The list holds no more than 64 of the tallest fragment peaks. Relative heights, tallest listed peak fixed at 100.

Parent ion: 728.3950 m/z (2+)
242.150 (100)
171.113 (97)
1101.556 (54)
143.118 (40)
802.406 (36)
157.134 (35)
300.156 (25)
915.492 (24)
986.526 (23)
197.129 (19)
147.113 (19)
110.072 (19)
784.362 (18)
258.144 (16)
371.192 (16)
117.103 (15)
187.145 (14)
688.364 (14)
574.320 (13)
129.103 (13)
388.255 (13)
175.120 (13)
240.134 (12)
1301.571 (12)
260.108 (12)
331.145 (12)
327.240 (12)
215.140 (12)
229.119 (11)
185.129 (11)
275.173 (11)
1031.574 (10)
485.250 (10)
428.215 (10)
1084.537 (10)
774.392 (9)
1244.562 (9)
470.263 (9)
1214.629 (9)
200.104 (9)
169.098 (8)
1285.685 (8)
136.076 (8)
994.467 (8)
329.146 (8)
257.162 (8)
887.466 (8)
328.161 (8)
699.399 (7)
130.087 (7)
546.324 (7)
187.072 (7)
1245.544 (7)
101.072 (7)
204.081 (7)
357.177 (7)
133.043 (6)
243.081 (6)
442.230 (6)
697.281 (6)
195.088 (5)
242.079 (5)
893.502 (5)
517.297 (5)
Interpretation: VAAIDALNNGELQK
Confidence in the match: 99%
Mods: none
Elemental formula: C62H106N18O22
Theoretical neutral mass: 1454.7729 Da
Error: +1.7 ppm
Matched intensity: 67%
Bonds covered: 12 of 13
Species: Sus scrofa
Neutral mass: 1454.775 Da
Residues the ladder does not order: V1-A2
Ions assigned: 101.072 immonium Q; 129.103 y1-H2O+; 130.087 y1-NH3+; 143.118 a2+; 147.113 y1+; 157.134 internal AI-CO; 171.113 b2+; 185.129 internal AI; 187.072 internal DA; 229.119 internal ID; 242.150 b3+; 257.162 y2-H2O+; 258.144 y2-NH3+; 275.173 y2+; 300.156 internal AID; 371.192 internal ELQ; 388.255 y3+; 428.215 internal GELQ; 470.263 b5+; 485.250 y9-NH3++; 517.297 y4+; 574.320 y5+; 688.364 y6+; 802.406 y7+; 915.492 y8+; 986.526 y9+; 1084.537 y10-NH3+; 1101.556 y10+; 1214.629 y11+; 1285.685 y12+

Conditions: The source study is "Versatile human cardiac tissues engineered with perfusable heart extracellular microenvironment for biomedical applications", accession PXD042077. Sample: Sus scrofa domesticus. The sample: material: decellularized heart extracellular matrix hydrogel. The proteins had been digested by trypsin. Instrument: Q Exactive HF, HCD.